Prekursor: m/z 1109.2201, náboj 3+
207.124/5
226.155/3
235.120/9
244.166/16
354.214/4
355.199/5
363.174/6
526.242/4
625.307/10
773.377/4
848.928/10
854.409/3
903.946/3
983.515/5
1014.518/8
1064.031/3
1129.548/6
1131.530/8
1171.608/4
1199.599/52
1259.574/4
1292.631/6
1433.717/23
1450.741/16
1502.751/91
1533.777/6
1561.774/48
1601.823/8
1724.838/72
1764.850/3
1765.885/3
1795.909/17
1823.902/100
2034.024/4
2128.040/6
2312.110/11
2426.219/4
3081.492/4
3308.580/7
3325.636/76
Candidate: RLQEQSLQSEPHQYVPLYDIQSQADQPK (90%)
PTMs: none
Formula: C145H225N41O49
Explained intensity: 90%
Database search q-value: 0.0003
From protein: Surfactin synthase subunit 3 (srfAC, Q08787)
Protein positions: 320-347
Species: Bacillus subtilis
Stretches of unproven order: R1-Q8, S9-E10, P11-H12, P16-L17, I20-Q21, S22-Q26, P27-K28
Fragment assignments: b15 = 1823.902 | y13 = 1502.751 | precursor = 3325.636 | b14 = 1724.838 | b10 = 1199.599 | b13 = 1561.774 | b12 = 1433.717 | a15 = 1795.909 | y2 = 244.166 | b19 = 2312.110 | internal PHQYV = 625.307 | y4-H2O(2+) = 235.120 | y14 = 1601.823 | y9 = 1014.518 | internal PHQ = 363.174 | y10 = 1129.548 | y11 = 1292.631 | a13 = 1533.777 | y3-NH3 = 355.199 | b8 = 983.515 | y7 = 773.377 | a10 = 1171.608 | y3-H2O = 354.214 | b17 = 2034.024 | internal PHQY = 526.242 | b15-NH3(2+) = 903.946 | y18(2+) = 1064.031 | y2-H2O = 226.155 | b14-NH3(2+) = 854.409

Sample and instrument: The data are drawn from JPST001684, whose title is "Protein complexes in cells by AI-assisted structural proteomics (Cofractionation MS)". Sample from Bacillus subtilis subsp. subtilis str. 168. Sample details: strain: 168. Cleaved with trypsin. Run on Q Exactive.